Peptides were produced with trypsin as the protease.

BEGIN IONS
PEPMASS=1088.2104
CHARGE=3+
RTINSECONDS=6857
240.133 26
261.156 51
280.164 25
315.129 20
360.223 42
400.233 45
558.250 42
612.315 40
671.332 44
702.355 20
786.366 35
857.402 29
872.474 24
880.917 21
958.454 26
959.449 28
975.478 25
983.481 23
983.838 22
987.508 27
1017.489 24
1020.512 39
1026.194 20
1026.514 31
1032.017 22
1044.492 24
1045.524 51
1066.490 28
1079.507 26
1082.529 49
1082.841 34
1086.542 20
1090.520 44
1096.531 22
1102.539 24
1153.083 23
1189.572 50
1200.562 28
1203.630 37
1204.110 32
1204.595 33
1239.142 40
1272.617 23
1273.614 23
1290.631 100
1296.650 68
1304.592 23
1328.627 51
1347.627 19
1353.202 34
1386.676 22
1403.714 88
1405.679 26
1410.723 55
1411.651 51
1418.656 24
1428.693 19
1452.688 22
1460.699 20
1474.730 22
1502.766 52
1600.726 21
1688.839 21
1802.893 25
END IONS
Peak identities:
m/z 261.16: y2 +NK
m/z 360.22: y3 +V
m/z 872.47: y8
m/z 987.51: y9 +D
m/z 1102.54: y10 +D
m/z 1189.57: y11 +S
m/z 1290.63: y12 +T
m/z 1403.71: y13 +I
m/z 702.36: y13(2+)
m/z 1502.77: y14 +V
m/z 1688.84: y15 +W
m/z 1802.89: y16 +N
m/z 1032.02: y18(2+) +FL
m/z 1096.53: y19(2+) +E
m/z 1153.08: y20(2+) +L
m/z 1203.63: y21(2+) +T
m/z 1239.14: y22(2+) +A
m/z 1296.65: y23(2+) +D
m/z 1353.20: y24(2+) +I
m/z 1410.72: y25(2+) +D
m/z 1474.73: y26(2+) +K
m/z 315.13: b3 +ADQ
m/z 558.25: b5 +KD
m/z 671.33: b6 +I
m/z 786.37: b7 +D
m/z 857.40: b8 +A
m/z 958.45: b9 +T
m/z 1200.56: b11 +LE
m/z 1347.63: b12 +F
m/z 1460.70: b13 +L
m/z 880.92: b15(2+) +NW
m/z 1272.62: y12-H2O
m/z 1273.61: y12-NH3
m/z 1386.68: y13-NH3
m/z 1082.53: precursor-NH3(3+)
m/z 959.45: b9 M+1
Assignment: ADQKDIDATLEFLNWVITSDDGRDAIVNK
Match probability: 0.99
Formula: C142H224N38O50 | Calculated monoisotopic mass: 3261.6154 Da | Bonds covered: 21 of 28 | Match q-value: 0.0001 | Neutral mass: 3261.609 Da | Stretches of unproven order: A1-Q3, G22-I26, N28-K29